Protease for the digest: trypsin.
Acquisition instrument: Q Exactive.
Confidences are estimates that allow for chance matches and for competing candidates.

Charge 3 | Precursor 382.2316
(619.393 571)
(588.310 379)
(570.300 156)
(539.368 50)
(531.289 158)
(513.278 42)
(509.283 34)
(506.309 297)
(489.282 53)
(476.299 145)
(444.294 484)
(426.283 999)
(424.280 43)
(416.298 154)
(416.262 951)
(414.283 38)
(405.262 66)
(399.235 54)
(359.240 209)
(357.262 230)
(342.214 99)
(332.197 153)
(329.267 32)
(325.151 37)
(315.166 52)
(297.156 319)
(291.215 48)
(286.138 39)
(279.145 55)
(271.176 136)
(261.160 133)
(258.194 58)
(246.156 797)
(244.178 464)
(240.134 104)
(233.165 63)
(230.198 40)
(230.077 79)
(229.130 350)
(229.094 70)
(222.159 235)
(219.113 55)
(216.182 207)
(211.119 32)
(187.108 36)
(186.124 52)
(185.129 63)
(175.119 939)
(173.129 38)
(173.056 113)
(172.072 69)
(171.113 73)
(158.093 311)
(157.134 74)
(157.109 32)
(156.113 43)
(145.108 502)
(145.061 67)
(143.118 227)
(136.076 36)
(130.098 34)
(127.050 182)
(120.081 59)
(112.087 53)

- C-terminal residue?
  R, that is, arginine.

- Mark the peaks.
  175.119 is y_1, 246.156 is y_2, 359.240 is y_3, 416.262 is y_4, 531.289 is y_5, 588.310 is y_6, 244.178 is b_1, 357.262 is b_2, 444.294 is b_3, 157.109 is y_1-H2O, 158.093 is y_1-NH3, 229.130 is y_2-NH3, 342.214 is y_3-NH3, 399.235 is y_4-NH3, 513.278 is y_5-H2O, 570.300 is y_6-H2O, 426.283 is b_3-H2O, 539.368 is b_4-H2O, 216.182 is a_1, 329.267 is a_2, 416.298 is a_3, 143.118 is internal IG-CO, 145.061 is internal GD-CO, 157.134 is internal IA-CO, 171.113 is internal IG, 173.056 is internal GD, 185.129 is internal IA, 230.077 is internal GDG, 286.138 is internal IGD, 112.087 is immonium R-NH3, 145.108 is cleaved tag

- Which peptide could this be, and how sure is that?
  1. (itraq4)-VLSIGDGIAR | confident, 99%

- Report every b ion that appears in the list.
  b1, b2 and b3.

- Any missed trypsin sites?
  The peptide contains none.

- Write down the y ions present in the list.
  y1, y2, y3, y4, y5 and y6.